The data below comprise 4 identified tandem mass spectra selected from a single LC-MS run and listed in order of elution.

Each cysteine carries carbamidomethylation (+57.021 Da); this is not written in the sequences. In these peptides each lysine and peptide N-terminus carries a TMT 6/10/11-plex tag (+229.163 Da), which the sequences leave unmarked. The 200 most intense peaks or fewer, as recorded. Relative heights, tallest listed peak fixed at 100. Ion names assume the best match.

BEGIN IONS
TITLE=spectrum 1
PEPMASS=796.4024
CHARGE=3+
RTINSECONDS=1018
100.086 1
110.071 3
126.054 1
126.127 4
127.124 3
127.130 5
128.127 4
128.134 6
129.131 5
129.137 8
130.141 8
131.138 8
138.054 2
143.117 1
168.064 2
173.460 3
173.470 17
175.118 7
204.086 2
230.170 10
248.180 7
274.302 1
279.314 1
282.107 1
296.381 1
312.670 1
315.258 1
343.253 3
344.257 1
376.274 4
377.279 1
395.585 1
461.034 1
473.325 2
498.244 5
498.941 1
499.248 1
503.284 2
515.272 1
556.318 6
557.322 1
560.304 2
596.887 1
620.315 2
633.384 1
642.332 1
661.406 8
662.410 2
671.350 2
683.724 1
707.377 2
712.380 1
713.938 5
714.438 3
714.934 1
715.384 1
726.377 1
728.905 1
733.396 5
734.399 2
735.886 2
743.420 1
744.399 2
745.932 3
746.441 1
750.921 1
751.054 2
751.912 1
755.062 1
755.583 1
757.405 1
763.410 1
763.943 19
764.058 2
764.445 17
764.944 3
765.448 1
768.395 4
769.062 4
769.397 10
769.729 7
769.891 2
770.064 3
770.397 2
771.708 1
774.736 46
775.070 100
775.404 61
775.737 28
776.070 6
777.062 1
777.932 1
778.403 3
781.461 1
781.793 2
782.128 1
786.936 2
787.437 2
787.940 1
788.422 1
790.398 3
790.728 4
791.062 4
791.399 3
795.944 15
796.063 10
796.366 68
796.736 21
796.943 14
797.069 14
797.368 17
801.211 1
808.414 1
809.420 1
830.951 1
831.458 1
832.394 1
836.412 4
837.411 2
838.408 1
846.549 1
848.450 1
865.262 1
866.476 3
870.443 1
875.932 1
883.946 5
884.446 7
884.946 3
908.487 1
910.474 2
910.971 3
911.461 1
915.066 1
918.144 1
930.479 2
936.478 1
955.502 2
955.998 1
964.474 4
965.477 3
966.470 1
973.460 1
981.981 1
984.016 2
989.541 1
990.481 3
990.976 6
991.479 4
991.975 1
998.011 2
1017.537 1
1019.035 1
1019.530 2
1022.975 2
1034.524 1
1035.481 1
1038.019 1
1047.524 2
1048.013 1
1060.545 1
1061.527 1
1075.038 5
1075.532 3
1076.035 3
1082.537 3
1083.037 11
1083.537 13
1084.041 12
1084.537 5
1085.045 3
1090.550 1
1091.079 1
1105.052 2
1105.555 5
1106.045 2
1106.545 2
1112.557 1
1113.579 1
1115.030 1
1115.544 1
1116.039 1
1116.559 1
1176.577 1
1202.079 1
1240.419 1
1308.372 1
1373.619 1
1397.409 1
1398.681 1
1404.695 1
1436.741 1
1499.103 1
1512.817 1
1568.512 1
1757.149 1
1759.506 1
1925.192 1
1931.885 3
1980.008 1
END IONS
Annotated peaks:
m/z 175.118: y1
m/z 620.315: y5
m/z 832.394: y7
m/z 343.253: b1
m/z 503.284: b2
m/z 560.304: b3
m/z 707.377: b4
m/z 836.412: b5
m/z 964.474: b6
m/z 1061.527: b7
m/z 883.946: b13++
m/z 556.318: y5-CH4SO
m/z 768.395: y7-CH4SO
m/z 769.397: b11-NH3++
m/z 315.258: a1
m/z 936.478: a6
m/z 774.736: precursor-CH4SO+++
m/z 790.398: precursor-NH3+++
m/z 796.063: precursor+++
m/z 110.071: Imm-H
m/z 230.170: tag ion
m/z 126.127: reporter
m/z 127.124: reporter
m/z 127.130: reporter
m/z 128.127: reporter
m/z 128.134: reporter
m/z 129.131: reporter
m/z 129.137: reporter
m/z 130.141: reporter
m/z 131.138: reporter
m/z 344.257: b1 M+1
m/z 557.322: y5-CH4SO M+1
m/z 775.070: precursor-CH4SO+++ M+1
m/z 775.404: precursor-CH4SO+++ M+2
m/z 775.737: precursor-CH4SO+++ M+3
m/z 790.728: precursor-NH3+++ M+1
m/z 791.062: precursor-NH3+++ M+2
m/z 791.399: precursor-NH3+++ M+3
m/z 837.411: b5 M+1
m/z 838.408: b5 M+2
m/z 884.446: b13++ M+1
m/z 884.946: b13++ M+2
m/z 965.477: b6 M+1
Best hit: ICGFEQPLSHRPDVQAM[Oxidation]R isolated at M+1 (90%)
PTMs: oxidation on M17
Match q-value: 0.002

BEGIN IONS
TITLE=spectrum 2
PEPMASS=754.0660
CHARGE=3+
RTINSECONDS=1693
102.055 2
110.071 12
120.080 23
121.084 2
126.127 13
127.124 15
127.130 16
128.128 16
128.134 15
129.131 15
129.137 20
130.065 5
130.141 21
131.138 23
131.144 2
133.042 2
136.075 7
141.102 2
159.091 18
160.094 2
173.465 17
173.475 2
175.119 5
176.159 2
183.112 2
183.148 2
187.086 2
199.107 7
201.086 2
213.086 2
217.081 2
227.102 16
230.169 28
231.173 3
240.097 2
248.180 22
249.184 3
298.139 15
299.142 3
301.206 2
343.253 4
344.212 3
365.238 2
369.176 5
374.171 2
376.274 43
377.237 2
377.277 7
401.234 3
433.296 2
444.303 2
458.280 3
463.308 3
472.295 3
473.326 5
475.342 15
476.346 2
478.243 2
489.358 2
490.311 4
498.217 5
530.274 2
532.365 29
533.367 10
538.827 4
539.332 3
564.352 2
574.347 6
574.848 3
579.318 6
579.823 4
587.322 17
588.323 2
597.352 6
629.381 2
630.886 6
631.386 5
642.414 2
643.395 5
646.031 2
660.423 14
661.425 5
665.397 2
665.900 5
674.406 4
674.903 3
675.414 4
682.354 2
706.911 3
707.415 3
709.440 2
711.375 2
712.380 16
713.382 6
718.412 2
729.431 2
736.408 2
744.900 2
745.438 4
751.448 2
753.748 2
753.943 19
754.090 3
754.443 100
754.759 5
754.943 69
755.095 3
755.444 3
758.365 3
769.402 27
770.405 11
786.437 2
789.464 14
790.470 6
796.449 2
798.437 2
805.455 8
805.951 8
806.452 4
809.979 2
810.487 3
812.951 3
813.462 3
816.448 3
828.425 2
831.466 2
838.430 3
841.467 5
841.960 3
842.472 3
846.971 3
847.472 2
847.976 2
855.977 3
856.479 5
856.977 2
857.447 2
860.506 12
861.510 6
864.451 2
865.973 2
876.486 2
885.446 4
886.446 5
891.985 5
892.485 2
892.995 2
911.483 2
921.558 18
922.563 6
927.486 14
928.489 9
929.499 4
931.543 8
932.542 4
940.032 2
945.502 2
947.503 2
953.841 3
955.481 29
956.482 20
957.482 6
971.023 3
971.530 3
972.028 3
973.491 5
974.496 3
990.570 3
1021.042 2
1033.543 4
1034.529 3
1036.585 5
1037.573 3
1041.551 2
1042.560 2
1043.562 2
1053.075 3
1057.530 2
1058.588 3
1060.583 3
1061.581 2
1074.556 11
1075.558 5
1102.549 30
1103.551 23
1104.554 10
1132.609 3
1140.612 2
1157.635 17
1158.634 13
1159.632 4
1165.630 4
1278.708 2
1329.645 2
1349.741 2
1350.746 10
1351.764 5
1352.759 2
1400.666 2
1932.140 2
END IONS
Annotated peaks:
m/z 376.274: y1
m/z 475.342: y2
m/z 532.365: y3
m/z 660.423: y4
m/z 789.464: y5
m/z 860.506: y6
m/z 931.543: y7
m/z 1060.583: y8
m/z 1157.635: y9
m/z 579.318: y9++
m/z 344.212: b1
m/z 401.234: b2
m/z 597.352: b4
m/z 712.380: b5
m/z 769.402: b6
m/z 955.481: b7
m/z 1102.549: b8
m/z 642.414: y4-H2O
m/z 643.395: y4-NH3
m/z 1043.562: y8-NH3
m/z 1140.612: y9-NH3
m/z 927.486: a7
m/z 1074.556: a8
m/z 199.107: int. PE-CO
m/z 201.086: int. EA
m/z 227.102: int. PE
m/z 298.139: int. PEA
m/z 369.176: int. GPVN[Deamidated]
m/z 374.171: int. FPE
m/z 498.217: int. PEAAE
m/z 102.055: Imm-E
m/z 120.080: Imm-F
m/z 159.091: Imm-W
m/z 230.169: tag ion
m/z 126.127: reporter
m/z 127.124: reporter
m/z 127.130: reporter
m/z 128.128: reporter
m/z 128.134: reporter
m/z 129.131: reporter
m/z 129.137: reporter
m/z 130.141: reporter
m/z 131.138: reporter
m/z 131.144: reporter
m/z 121.084: Imm-F M+1
m/z 160.094: Imm-W M+1
m/z 231.173: tag ion M+1
m/z 299.142: int. PEA M+1
m/z 377.277: y1 M+1
m/z 476.346: y2 M+1
m/z 533.367: y3 M+1
m/z 579.823: y9++ M+1
m/z 661.425: y4 M+1
m/z 713.382: b5 M+1
m/z 770.405: b6 M+1
m/z 790.470: y5 M+1
m/z 861.510: y6 M+1
m/z 928.489: a7 M+1
m/z 929.499: a7 M+2
m/z 932.542: y7 M+1
m/z 956.482: b7 M+1
m/z 957.482: b7 M+2
m/z 1061.581: y8 M+1
m/z 1075.558: a8 M+1
m/z 1103.551: b8 M+1
m/z 1104.554: b8 M+2
m/z 1158.634: y9 M+1
m/z 1159.632: y9 M+2
Best hit: NGPVN[Deamidated]GWFPEAAEQGVK isolated at M+1 (90%)
PTMs: deamidation on N5

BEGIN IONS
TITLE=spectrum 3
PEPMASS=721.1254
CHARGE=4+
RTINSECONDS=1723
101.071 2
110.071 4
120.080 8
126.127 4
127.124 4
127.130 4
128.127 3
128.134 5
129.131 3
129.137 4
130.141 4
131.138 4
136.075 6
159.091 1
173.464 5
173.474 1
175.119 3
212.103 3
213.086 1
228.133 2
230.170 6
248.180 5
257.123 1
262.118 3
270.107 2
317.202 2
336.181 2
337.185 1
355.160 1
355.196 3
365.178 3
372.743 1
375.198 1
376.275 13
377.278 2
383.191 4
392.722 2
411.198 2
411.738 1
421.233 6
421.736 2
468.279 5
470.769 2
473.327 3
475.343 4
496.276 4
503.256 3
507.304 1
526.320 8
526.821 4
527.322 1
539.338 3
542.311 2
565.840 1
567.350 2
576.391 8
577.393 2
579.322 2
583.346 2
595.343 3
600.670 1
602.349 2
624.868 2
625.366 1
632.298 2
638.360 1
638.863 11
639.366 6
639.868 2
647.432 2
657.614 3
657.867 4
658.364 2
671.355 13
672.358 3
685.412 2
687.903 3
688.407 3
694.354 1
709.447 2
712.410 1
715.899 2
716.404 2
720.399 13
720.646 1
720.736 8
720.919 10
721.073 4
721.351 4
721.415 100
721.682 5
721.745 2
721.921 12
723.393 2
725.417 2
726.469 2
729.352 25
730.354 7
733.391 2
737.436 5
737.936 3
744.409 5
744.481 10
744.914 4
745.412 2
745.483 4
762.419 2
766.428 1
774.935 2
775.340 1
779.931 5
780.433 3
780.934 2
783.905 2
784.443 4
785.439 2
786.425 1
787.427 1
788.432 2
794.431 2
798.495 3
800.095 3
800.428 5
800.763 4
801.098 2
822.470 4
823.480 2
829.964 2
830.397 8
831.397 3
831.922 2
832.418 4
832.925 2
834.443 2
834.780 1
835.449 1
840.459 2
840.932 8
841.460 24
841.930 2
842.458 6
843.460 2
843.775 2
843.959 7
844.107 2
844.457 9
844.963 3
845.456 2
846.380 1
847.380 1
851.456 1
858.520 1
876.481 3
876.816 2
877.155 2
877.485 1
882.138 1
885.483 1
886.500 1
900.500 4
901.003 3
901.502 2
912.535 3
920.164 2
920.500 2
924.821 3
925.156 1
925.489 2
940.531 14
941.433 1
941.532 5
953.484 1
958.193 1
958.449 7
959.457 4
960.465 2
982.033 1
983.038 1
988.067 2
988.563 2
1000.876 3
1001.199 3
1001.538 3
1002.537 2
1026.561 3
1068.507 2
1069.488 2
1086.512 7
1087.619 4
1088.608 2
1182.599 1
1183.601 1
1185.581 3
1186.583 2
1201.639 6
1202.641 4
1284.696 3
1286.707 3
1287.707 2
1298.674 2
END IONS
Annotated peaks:
m/z 175.119: y1
m/z 375.198: y3
m/z 503.256: y4
m/z 632.298: y5
m/z 729.352: y6
m/z 365.178: y6++
m/z 830.397: y7
m/z 958.449: y8
m/z 1086.512: y9
m/z 1185.581: y10
m/z 840.932: y15++
m/z 317.202: b1
m/z 542.311: b3
m/z 671.355: b4
m/z 784.443: b5
m/z 841.460: b6
m/z 940.531: b7
m/z 1201.639: b9
m/z 941.433: y8-NH3
m/z 1068.507: y9-H2O
m/z 1069.488: y9-NH3
m/z 831.922: y15-H2O++
m/z 832.418: y15-NH3++
m/z 766.428: b5-H2O
m/z 912.535: a7
m/z 270.107: int. PN[Deamidated]G
m/z 355.160: int. PQE
m/z 383.191: int. PN[Deamidated]GL
m/z 496.276: int. PN[Deamidated]GLL
m/z 595.343: int. PN[Deamidated]GLLV
m/z 101.071: Imm-Q
m/z 120.080: Imm-F
m/z 230.170: tag ion
m/z 126.127: reporter
m/z 127.124: reporter
m/z 127.130: reporter
m/z 128.127: reporter
m/z 128.134: reporter
m/z 129.131: reporter
m/z 129.137: reporter
m/z 130.141: reporter
m/z 131.138: reporter
m/z 672.358: b4 M+1
m/z 730.354: y6 M+1
m/z 831.397: y7 M+1
m/z 832.925: y15-NH3++ M+1
m/z 842.458: b6 M+1
m/z 843.460: b6 M+2
m/z 941.532: b7 M+1
m/z 959.457: y8 M+1
m/z 960.465: y8 M+2
m/z 1186.583: y10 M+1
m/z 1202.641: b9 M+1
Best hit: SPQELGVFNPN[Deamidated]GLLVQQTPEQAER (90%)
PTMs: deamidation on N11

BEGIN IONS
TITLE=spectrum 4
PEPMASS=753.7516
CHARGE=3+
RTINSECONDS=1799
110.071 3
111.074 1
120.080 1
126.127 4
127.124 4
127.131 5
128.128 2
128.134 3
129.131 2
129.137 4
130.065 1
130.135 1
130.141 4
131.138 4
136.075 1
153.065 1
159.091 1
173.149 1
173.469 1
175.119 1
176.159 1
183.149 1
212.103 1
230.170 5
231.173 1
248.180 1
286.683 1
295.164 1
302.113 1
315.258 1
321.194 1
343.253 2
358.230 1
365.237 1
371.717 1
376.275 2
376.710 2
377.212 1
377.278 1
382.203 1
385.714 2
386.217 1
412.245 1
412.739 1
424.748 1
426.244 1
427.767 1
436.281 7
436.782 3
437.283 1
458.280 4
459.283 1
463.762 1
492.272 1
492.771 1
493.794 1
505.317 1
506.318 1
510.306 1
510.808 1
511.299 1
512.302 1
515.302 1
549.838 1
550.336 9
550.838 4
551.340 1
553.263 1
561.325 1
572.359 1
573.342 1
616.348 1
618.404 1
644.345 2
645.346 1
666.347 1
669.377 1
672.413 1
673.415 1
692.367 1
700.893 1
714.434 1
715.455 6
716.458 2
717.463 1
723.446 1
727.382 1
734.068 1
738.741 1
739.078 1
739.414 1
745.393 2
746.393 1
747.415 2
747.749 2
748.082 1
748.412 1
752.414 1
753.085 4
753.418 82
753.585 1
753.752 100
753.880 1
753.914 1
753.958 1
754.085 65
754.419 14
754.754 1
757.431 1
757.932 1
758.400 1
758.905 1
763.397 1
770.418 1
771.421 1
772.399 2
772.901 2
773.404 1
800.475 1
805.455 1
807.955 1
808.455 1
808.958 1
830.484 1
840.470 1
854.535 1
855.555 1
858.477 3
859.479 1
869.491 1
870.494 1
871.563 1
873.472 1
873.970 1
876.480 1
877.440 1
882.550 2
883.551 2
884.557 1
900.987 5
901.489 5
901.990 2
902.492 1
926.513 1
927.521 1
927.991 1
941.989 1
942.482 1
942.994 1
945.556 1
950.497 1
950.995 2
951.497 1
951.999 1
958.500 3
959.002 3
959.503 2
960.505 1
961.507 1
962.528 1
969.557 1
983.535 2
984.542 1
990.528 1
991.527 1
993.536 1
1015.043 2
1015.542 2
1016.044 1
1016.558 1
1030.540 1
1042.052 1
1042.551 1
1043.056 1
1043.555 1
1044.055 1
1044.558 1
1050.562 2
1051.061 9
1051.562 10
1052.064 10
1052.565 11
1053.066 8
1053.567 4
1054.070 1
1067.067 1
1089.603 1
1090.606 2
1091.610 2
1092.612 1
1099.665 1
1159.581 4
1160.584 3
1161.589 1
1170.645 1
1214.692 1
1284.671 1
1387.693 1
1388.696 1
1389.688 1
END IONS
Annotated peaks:
m/z 376.275: y1
m/z 505.317: y2
m/z 618.404: y3
m/z 715.455: y4
m/z 358.230: y4++
m/z 871.563: y5
m/z 436.281: y5++
m/z 493.794: y6++
m/z 1099.665: y7
m/z 550.336: y7++
m/z 1214.692: y8
m/z 700.893: y9++
m/z 757.431: y10++
m/z 807.955: y11++
m/z 900.987: y13++
m/z 958.500: y14++
m/z 343.253: b1
m/z 458.280: b2
m/z 515.302: b3
m/z 644.345: b4
m/z 745.393: b5
m/z 858.477: b6
m/z 1044.558: b7
m/z 1159.581: b8
m/z 1387.693: b10
m/z 772.399: b11++
m/z 941.989: b14++
m/z 854.535: y5-NH3
m/z 427.767: y5-NH3++
m/z 969.557: y6-NH3
m/z 727.382: b5-H2O
m/z 840.470: b6-H2O
m/z 763.397: b11-H2O++
m/z 315.258: a1
m/z 616.348: a4
m/z 830.484: a6
m/z 1016.558: a7
m/z 747.415: precursor-H2O+++
m/z 753.418: precursor+++
m/z 302.113: int. WD
m/z 159.091: Imm-W
m/z 230.170: tag ion
m/z 126.127: reporter
m/z 127.124: reporter
m/z 127.131: reporter
m/z 128.128: reporter
m/z 128.134: reporter
m/z 129.131: reporter
m/z 129.137: reporter
m/z 130.135: reporter
m/z 130.141: reporter
m/z 131.138: reporter
m/z 231.173: tag ion M+1
m/z 377.278: y1 M+1
m/z 436.782: y5++ M+1
m/z 437.283: y5++ M+2
m/z 459.283: b2 M+1
m/z 506.318: y2 M+1
m/z 550.838: y7++ M+1
m/z 551.340: y7++ M+2
m/z 645.346: b4 M+1
m/z 716.458: y4 M+1
m/z 717.463: y4 M+2
m/z 746.393: b5 M+1
m/z 747.749: precursor-H2O+++ M+1
m/z 748.082: precursor-H2O+++ M+2
m/z 748.412: precursor-H2O+++ M+3
m/z 753.752: precursor+++ M+1
m/z 757.932: y10++ M+1
m/z 772.901: b11++ M+1
m/z 773.404: b11++ M+2
m/z 808.455: y11++ M+1
m/z 808.958: y11++ M+2
m/z 859.479: b6 M+1
m/z 901.489: y13++ M+1
m/z 901.990: y13++ M+2
m/z 902.492: y13++ M+3
m/z 942.482: b14++ M+1
m/z 959.002: y14++ M+1
m/z 959.503: y14++ M+2
m/z 1160.584: b8 M+1
m/z 1161.589: b8 M+2
m/z 1388.696: b10 M+1
m/z 1389.688: b10 M+2
Best hit: IDGETLWDLDRPLEK isolated at M+1 (99%)
PTMs: only the fixed ones
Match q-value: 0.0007

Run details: This sample is of Thermochaetoides thermophila origin. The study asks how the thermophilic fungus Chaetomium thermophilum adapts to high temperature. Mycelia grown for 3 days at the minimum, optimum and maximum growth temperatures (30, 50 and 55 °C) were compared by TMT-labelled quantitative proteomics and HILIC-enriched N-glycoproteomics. Conditions of this sample: strain: CGMCC 3.17990; material: mycelium; medium: CCM medium; time: 3 days growth; temperature: 30, 50 and 55 °C mixed in one TMT set; fraction: 13. Proteolysis was carried out with trypsin. MS instrument: Q Exactive Plus | fragmentation: HCD.